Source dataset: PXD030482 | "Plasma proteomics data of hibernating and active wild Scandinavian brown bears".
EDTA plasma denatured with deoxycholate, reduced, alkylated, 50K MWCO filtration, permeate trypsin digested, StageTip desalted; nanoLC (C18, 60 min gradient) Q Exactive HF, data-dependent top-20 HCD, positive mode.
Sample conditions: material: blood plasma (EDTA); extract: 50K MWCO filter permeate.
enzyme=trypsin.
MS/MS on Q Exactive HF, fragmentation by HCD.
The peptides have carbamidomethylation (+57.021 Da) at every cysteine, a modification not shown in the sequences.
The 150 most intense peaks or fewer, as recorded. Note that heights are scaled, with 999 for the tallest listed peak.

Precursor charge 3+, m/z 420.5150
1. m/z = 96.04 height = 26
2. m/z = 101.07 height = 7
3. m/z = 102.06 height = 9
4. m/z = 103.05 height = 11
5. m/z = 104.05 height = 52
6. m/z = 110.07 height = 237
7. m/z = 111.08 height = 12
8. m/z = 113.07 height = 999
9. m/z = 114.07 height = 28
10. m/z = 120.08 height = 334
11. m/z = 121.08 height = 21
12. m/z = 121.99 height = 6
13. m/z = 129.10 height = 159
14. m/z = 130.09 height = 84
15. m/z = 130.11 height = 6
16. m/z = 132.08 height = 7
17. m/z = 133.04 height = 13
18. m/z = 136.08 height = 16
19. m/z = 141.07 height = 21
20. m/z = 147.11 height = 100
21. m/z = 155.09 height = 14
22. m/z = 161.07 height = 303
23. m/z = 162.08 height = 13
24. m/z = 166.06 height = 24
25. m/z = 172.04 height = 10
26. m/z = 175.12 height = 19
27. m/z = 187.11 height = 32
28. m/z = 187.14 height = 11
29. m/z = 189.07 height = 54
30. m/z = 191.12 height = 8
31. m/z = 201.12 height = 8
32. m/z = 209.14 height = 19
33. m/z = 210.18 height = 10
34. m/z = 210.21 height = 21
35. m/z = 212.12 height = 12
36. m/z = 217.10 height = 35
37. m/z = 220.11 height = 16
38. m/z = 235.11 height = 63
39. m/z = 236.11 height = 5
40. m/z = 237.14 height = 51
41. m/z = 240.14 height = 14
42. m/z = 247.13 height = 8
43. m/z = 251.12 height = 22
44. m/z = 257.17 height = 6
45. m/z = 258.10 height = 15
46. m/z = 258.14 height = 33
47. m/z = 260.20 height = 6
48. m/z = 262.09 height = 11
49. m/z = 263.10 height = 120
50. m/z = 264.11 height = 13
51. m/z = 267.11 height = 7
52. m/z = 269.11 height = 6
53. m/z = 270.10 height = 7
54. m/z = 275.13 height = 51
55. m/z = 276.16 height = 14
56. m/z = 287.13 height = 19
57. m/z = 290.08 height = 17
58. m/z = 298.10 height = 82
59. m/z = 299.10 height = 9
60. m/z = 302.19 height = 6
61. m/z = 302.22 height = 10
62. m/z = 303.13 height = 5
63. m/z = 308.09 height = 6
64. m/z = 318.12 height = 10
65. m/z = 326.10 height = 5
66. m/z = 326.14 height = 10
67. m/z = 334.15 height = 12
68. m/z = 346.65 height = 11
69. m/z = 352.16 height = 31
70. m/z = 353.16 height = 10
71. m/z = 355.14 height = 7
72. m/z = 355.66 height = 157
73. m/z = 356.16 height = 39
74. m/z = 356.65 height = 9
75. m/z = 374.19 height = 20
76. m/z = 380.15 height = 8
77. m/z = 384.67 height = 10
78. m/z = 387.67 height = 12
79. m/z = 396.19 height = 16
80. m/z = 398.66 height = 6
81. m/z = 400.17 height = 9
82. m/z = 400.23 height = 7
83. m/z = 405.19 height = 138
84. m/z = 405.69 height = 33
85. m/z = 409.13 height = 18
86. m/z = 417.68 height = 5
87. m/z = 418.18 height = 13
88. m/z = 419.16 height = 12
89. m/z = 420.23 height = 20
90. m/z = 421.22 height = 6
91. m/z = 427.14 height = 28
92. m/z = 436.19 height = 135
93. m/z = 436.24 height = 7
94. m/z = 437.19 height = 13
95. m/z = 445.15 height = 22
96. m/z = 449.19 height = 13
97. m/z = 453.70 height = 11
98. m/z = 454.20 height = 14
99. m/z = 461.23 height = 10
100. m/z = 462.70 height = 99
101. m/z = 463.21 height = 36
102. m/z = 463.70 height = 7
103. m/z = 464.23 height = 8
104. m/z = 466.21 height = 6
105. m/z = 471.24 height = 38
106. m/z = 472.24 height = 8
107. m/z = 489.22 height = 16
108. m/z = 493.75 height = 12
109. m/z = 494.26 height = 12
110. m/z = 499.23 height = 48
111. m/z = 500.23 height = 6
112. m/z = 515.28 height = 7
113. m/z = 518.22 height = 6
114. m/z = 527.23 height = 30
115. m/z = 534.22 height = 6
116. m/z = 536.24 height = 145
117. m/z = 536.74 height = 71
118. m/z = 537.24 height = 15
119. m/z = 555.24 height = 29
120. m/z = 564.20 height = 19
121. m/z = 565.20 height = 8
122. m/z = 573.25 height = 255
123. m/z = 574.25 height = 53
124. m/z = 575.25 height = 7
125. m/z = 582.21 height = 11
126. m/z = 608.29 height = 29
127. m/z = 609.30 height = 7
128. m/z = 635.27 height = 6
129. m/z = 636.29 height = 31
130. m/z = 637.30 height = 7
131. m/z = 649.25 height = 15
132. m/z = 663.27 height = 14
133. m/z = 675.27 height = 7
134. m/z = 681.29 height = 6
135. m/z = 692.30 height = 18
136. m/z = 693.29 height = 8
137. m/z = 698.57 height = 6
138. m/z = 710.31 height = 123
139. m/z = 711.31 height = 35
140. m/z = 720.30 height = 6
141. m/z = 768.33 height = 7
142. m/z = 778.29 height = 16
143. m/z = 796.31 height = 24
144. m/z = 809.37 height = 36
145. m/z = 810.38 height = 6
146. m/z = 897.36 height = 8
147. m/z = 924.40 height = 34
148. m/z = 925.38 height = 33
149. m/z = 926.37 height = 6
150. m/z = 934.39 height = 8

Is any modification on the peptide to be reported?
Negative.

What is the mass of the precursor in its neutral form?
1258.523 Da, calculated as (m/z − 1.00728) × 3.

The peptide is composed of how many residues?
Residues: 10.

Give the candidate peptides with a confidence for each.
* GMFDVHHCEK (prob. 99%)

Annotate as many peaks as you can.
102.06  immonium E
104.05  immonium M
110.07  immonium H
111.08  immonium H isotope
120.08  immonium F
121.08  immonium F isotope
129.10  y1-H2O
130.09  y1-NH3
130.11  y1-H2O isotope
133.04  immonium C(cam)
147.11  y1
161.07  a2
162.08  a2 isotope
189.07  b2
209.14  int. VH-CO
235.11  int. FD-CO
236.11  int. FD-CO isotope
237.14  int. VH
247.13  int. HH-CO
258.14  y2-H2O
262.09  int. CE-CO
263.10  int. FD
264.11  int. FD isotope
270.10  int. HC-CO
275.13  int. HH
276.16  y2
287.13  y4++
290.08  int. CE
298.10  int. HC
299.10  int. HC isotope
346.65  y5-H2O++
352.16  int. DVH
353.16  int. DVH isotope
355.66  y5++
356.16  y5++ isotope
356.65  y5++ 2nd isotope
374.19  int. VHH
396.19  y6-H2O++
405.19  y6++
405.69  y6++ isotope
409.13  int. HCE-H2O
418.18  y3-H2O
427.14  int. HCE
436.19  y3
437.19  y3 isotope
453.70  y7-H2O++
462.70  y7++
463.21  y7++ isotope
489.22  int. DVHH
499.23  int. FDVH
500.23  int. FDVH isotope
527.23  y8-H2O++
534.22  int. VHHC
536.24  y8++
536.74  y8++ isotope
537.24  y8++ 2nd isotope
555.24  y4-H2O
564.20  int. HHCE
565.20  int. HHCE isotope
573.25  y4
574.25  y4 isotope
575.25  y4 2nd isotope
692.30  y5-H2O
710.31  y5
711.31  y5 isotope
809.37  y6
810.38  y6 isotope
924.40  y7

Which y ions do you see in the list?
y1, y2, y3, y4, y5, y6, y7 and y8.

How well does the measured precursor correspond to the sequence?
Expected m/z 420.5147; deviation +0.7 ppm.